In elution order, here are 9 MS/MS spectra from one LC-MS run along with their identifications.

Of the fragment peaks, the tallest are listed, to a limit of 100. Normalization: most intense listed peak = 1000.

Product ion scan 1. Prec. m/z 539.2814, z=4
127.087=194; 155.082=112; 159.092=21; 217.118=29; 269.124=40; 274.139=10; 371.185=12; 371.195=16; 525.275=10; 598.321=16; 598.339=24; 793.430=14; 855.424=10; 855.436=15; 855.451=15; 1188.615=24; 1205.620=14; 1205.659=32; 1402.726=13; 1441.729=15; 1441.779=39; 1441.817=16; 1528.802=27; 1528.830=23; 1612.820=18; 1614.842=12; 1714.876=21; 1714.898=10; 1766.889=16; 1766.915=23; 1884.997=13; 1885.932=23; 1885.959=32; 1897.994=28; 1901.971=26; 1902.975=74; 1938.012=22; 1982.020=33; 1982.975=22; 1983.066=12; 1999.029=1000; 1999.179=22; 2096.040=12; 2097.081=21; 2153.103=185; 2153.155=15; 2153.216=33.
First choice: GPPGNWSPRPPRAGEARPGPT - fairly confident
Intensity explained: 33%
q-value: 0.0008
Taxon: Homo sapiens
Labelled peaks: 217.118 is y2, 274.139 is y3, 371.195 is y4, 598.339 is y6, 855.436 is y9, 1205.620 is y12, 1902.975 is y18, 2097.081 is y20, 155.082 is b2, 1938.012 is b19, 1188.615 is y12-NH3, 1441.779 is y14-NH3, 1528.802 is y15-NH3, 1714.876 is y16-NH3, 1885.932 is y18-NH3, 1982.020 is y19-H2O, 1982.975 is y19-NH3, 1766.889 is b17-NH3, 127.087 is a2, 269.124 is internal PGN, 159.092 is immonium W

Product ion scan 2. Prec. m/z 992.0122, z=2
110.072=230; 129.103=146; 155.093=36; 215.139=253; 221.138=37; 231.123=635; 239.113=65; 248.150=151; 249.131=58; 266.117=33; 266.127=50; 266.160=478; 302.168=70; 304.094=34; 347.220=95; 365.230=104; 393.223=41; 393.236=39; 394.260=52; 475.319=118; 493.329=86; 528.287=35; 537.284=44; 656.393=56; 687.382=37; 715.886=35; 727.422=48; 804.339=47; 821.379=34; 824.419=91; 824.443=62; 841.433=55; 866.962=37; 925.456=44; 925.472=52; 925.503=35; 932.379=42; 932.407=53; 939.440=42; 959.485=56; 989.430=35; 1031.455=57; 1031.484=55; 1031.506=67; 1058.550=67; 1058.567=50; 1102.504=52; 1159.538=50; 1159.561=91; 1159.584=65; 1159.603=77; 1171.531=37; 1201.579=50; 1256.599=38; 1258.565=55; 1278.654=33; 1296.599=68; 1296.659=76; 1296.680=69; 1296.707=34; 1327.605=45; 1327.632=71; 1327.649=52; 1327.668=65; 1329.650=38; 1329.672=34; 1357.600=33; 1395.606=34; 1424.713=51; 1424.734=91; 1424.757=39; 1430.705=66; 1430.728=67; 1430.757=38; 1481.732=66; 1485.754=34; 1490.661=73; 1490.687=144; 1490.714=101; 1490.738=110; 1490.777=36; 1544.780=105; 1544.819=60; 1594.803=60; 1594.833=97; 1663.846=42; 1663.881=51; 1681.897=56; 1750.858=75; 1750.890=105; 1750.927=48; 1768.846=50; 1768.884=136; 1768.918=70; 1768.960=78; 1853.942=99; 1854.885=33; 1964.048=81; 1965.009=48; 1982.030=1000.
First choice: KHKVYACEVTHQGLSSPV - confident
Intensity explained: 35%
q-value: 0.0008
Labelled peaks: 215.139 is y2, 302.168 is y3, 824.419 is y8, 925.472 is y9, 1256.599 is y12, 1327.632 is y13, 1490.687 is y14, 1854.885 is y17, 266.160 is b2, 394.260 is b3, 493.329 is b4, 656.393 is b5, 727.422 is b6, 959.485 is b8, 1058.550 is b9, 1159.584 is b10, 1296.659 is b11, 1424.713 is b12, 1481.732 is b13, 1594.803 is b14, 841.433 is b15++, 1768.884 is b16, 248.150 is b2-H2O, 249.131 is b2-NH3, 475.319 is b4-H2O, 1278.654 is b11-H2O, 1663.846 is b15-H2O, 1750.858 is b16-H2O, 304.094 is internal ACE, 365.230 is internal HKV, 110.072 is immonium H

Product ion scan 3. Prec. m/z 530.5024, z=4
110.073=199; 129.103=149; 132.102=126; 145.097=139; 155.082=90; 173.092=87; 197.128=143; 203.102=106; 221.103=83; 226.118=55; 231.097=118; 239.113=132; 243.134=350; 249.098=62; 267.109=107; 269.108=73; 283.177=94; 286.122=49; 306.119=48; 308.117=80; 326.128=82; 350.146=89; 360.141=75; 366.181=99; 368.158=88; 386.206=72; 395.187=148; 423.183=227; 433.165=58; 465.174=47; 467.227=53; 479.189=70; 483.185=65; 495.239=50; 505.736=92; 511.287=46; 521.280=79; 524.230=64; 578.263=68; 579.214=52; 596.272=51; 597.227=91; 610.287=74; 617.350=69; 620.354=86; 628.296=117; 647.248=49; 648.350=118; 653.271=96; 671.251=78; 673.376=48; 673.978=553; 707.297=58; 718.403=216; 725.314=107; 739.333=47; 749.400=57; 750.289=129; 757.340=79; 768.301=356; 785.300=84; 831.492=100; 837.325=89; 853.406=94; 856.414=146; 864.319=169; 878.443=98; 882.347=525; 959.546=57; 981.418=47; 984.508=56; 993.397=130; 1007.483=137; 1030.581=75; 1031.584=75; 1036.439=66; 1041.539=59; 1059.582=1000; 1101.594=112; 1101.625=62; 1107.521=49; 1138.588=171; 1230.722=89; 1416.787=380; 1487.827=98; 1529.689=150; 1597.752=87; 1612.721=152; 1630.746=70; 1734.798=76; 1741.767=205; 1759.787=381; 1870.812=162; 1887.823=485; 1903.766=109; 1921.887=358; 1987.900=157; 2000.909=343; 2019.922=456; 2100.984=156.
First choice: VPGMHTEDNPGKVEHTEEL - confident
Intensity explained: 30%
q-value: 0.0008
Taxon: Homo sapiens
Labelled peaks: 132.102 is y1, 628.296 is y5, 757.340 is y6, 856.414 is y7, 984.508 is y8, 1041.539 is y9, 1138.588 is y10, 1597.752 is y14, 1734.798 is y15, 2019.922 is y18, 673.978 is y18+++, 505.736 is y18++++, 197.128 is b2, 981.418 is b9, 1987.900 is b18, 243.134 is y2-H2O, 610.287 is y5-H2O, 739.333 is y6-H2O, 283.177 is internal PGK, 286.122 is internal PGM, 326.128 is internal GMH, 350.146 is internal HTE-H2O, 360.141 is internal TEE, 366.181 is internal VEH, 368.158 is internal HTE, 423.183 is internal PGMH, 467.227 is internal VEHT, 483.185 is internal HTED, 524.230 is internal PGMHT, 648.350 is internal PGKVEH, 110.073 is immonium H

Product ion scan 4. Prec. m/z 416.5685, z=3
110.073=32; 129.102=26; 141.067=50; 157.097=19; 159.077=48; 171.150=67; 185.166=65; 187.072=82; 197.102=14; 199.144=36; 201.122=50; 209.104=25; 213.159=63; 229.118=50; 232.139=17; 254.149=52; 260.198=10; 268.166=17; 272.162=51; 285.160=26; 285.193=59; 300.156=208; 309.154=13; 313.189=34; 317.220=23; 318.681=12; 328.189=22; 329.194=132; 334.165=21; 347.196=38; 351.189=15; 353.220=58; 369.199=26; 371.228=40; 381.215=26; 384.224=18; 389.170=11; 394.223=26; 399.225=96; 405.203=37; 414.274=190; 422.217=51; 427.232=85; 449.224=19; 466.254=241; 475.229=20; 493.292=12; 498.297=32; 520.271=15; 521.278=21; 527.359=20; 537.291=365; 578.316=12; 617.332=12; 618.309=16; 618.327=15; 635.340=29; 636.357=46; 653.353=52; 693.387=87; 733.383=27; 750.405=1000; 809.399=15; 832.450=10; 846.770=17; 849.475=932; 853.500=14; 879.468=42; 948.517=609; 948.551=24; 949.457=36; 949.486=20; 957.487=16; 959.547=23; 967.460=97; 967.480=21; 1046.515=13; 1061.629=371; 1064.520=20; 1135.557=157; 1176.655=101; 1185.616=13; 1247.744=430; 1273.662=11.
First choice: ADIVVGGVAHGRP - confident
Intensity explained: 63%
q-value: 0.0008
Taxon: Homo sapiens
Labelled peaks: 329.194 is y3, 466.254 is y4, 537.291 is y5, 636.357 is y6, 318.681 is y6++, 693.387 is y7, 347.196 is y7++, 750.405 is y8, 849.475 is y9, 948.551 is y10, 1061.629 is y11, 1176.655 is y12, 187.072 is b2, 300.156 is b3, 399.225 is b4, 498.297 is b5, 449.224 is y4-NH3, 520.271 is y5-NH3, 733.383 is y8-NH3, 832.450 is y9-NH3, 381.215 is b4-H2O, 159.077 is a2, 272.162 is a3, 371.228 is a4, 129.102 is internal VG-CO, 157.097 is internal VG, 171.150 is internal VV-CO, 185.166 is internal IV-CO, 199.144 is internal VV, 209.104 is internal AH, 213.159 is internal IV, 229.118 is internal DI, 313.189 is internal VVGG, 328.189 is internal DIV, 351.189 is internal HGR, 110.073 is immonium H

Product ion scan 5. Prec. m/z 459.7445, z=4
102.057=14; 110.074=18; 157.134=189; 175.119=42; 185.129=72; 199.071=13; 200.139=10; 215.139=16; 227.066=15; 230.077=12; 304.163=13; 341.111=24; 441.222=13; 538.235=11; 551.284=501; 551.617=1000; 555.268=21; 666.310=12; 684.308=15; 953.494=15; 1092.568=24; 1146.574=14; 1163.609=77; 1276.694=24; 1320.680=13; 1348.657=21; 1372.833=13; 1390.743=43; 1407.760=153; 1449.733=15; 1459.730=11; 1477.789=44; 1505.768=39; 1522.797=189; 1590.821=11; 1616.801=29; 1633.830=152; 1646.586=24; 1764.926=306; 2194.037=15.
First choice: ALEDNLARIRENHER - confident
Intensity explained: 60%
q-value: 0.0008
Taxon: Homo sapiens
Labelled peaks: 175.119 is y1, 304.163 is y2, 441.222 is y3, 555.268 is y4, 684.308 is y5, 953.494 is y7, 1407.760 is y11, 1522.797 is y12, 551.284 is y13+++, 1764.926 is y14, 185.129 is b2, 538.235 is y4-NH3, 1092.568 is y8-NH3, 1163.609 is y9-NH3, 1276.694 is y10-NH3, 1390.743 is y11-NH3, 1505.768 is y12-NH3, 1633.830 is y13-H2O, 157.134 is a2, 230.077 is internal DN, 110.074 is immonium H

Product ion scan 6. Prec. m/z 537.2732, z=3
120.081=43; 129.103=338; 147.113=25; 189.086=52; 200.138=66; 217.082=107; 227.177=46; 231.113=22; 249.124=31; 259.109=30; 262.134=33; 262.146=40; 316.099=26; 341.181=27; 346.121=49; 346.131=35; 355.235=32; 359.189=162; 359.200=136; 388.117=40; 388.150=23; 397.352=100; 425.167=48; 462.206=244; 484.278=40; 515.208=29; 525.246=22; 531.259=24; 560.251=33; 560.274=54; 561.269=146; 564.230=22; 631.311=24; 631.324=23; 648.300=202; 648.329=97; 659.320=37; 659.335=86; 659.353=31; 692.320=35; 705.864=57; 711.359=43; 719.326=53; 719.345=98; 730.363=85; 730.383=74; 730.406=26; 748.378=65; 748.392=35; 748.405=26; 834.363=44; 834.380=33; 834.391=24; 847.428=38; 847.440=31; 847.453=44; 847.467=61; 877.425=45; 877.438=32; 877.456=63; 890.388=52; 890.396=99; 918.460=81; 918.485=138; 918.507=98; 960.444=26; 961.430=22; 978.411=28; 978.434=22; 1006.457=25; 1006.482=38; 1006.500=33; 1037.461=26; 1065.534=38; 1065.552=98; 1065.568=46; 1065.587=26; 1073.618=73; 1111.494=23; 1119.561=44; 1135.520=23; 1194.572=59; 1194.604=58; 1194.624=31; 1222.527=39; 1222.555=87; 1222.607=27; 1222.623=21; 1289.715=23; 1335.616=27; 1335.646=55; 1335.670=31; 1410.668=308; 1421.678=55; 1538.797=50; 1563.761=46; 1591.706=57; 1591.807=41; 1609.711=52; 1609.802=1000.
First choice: AKSEEFAVCRDGKIG - confident
Intensity explained: 32%
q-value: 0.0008
Taxon: Homo sapiens
Labelled peaks: 748.378 is y7, 847.440 is y8, 918.485 is y9, 1065.552 is y10, 1194.604 is y11, 1410.668 is y13, 200.138 is b2, 692.320 is b6, 561.269 is b10++, 1421.678 is b13, 711.359 is b13++, 730.363 is y7-H2O, 531.259 is parent-H2O+++, 1609.802 is parent, 120.081 is immonium F

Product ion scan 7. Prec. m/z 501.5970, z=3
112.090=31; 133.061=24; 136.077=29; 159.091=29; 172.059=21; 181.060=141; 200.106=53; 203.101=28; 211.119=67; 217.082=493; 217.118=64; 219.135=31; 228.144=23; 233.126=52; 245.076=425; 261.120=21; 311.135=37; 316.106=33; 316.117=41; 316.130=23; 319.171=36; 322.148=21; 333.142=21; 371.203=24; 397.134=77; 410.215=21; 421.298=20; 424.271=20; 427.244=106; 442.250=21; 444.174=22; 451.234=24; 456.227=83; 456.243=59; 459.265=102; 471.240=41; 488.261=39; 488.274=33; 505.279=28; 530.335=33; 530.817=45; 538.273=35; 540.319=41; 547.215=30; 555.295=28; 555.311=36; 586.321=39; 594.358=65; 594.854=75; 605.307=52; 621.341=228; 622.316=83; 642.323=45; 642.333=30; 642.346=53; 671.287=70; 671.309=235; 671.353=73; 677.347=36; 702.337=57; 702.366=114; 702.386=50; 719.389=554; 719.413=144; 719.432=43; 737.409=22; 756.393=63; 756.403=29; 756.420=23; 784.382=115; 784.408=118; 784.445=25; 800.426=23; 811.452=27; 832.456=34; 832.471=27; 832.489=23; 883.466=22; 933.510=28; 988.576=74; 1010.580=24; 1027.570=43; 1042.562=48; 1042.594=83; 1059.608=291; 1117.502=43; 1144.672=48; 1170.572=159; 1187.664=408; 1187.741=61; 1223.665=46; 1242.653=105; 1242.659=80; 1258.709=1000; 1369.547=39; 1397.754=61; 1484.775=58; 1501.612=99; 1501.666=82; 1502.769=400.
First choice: DEAQARIPYARVN - confident
Intensity explained: 58%
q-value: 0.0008
Taxon: Homo sapiens
Labelled peaks: 133.061 is y1, 459.265 is y4, 719.389 is y6, 832.471 is y7, 988.576 is y8, 1059.608 is y9, 1187.664 is y10, 1258.709 is y11, 245.076 is b2, 316.117 is b3, 444.174 is b4, 671.309 is b6, 784.382 is b7, 371.203 is y3-NH3, 605.307 is y5-NH3, 702.366 is y6-NH3, 1042.594 is y9-NH3, 621.341 is y11-NH3++, 677.347 is b12-NH3++, 217.082 is a2, 756.403 is a7, 1502.769 is parent, 228.144 is internal AR, 427.244 is internal AQAR, 488.261 is internal PYAR, 136.077 is immonium Y

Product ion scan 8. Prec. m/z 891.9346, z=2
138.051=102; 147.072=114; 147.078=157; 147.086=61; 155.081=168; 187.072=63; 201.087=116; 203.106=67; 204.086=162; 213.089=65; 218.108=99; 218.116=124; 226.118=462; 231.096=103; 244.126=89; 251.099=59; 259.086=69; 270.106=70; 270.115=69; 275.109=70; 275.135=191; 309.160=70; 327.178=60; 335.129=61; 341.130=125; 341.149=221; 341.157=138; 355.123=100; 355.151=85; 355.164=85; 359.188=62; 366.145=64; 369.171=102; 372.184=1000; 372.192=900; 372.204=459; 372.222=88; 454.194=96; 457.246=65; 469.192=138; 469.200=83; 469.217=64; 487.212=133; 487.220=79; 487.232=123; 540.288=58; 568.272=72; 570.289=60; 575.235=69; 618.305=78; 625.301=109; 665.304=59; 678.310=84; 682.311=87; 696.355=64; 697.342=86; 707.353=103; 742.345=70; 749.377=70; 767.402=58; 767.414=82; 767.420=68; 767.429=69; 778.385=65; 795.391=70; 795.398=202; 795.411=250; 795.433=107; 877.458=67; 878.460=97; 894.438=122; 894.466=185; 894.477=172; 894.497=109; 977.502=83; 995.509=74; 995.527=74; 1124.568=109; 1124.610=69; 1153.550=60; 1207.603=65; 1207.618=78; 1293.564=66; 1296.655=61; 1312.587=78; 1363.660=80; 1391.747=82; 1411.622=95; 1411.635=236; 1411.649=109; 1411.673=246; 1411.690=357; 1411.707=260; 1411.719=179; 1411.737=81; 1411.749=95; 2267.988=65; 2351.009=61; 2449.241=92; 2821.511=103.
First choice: VPQDQGGLVTETADPGAQ - confident
Intensity explained: 31%
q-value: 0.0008
Taxon: Homo sapiens
Labelled peaks: 147.078 is y1, 218.116 is y2, 275.135 is y3, 372.184 is y4, 487.212 is y5, 568.272 is b5, 625.301 is b6, 682.311 is b7, 795.398 is b8, 894.466 is b9, 995.509 is b10, 1124.568 is b11, 1296.655 is b13, 1411.673 is b14, 201.087 is y2-NH3, 355.164 is y4-NH3, 469.200 is y5-H2O, 778.385 is b8-NH3, 877.458 is b9-NH3, 977.502 is b10-H2O, 1207.603 is b12-H2O, 767.402 is a8, 226.118 is internal PGA, 270.106 is internal DPG

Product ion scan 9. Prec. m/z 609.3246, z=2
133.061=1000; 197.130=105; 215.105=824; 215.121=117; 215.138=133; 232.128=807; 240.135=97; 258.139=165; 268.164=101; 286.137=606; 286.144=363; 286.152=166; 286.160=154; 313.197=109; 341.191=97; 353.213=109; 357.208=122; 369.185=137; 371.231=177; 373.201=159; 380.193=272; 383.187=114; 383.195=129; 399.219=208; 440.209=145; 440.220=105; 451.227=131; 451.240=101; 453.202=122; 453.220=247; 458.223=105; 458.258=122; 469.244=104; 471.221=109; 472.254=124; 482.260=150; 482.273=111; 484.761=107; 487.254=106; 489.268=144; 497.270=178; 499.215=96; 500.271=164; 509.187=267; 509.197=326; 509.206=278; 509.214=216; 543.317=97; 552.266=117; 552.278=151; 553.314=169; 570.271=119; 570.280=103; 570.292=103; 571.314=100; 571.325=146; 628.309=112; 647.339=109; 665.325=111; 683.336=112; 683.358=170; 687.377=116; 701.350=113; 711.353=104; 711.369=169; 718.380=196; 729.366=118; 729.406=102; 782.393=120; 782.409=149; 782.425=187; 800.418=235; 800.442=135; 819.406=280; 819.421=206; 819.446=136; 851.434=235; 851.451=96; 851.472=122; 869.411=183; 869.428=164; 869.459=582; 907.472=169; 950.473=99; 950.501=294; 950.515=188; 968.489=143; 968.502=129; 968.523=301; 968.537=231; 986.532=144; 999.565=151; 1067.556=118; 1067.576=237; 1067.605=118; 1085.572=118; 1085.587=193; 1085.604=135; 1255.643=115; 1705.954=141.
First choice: VDAITAGTASVVN - confident
Intensity explained: 35%
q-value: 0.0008
Labelled peaks: 133.061 is y1, 232.128 is y2, 489.268 is y5, 647.339 is y7, 718.380 is y8, 819.421 is y9, 215.105 is b2, 286.137 is b3, 399.219 is b4, 500.271 is b5, 571.314 is b6, 729.366 is b8, 800.418 is b9, 986.532 is b11, 1085.587 is b12, 701.350 is y8-NH3, 482.260 is b5-H2O, 711.369 is b8-H2O, 782.409 is b9-H2O, 869.428 is b10-H2O, 968.502 is b11-H2O, 1067.576 is b12-H2O, 371.231 is a4, 543.317 is a6

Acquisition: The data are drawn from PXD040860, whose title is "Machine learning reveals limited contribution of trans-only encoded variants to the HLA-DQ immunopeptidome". The sample derives from Homo sapiens. The sample: run type: fraction series; strain: IHW09090; material: HLA-homozygous B lymphoblastoid cells; medium: RPMI with 15% fetal bovine serum and sodium pyruvate; extract: HLA-DQ-bound peptides (SPVL3 antibody affinity eluate); fraction: RP-HPLC fraction 18. Was there a digestion step? No, the peptides were measured without protease treatment. Recorded on TripleTOF 5600.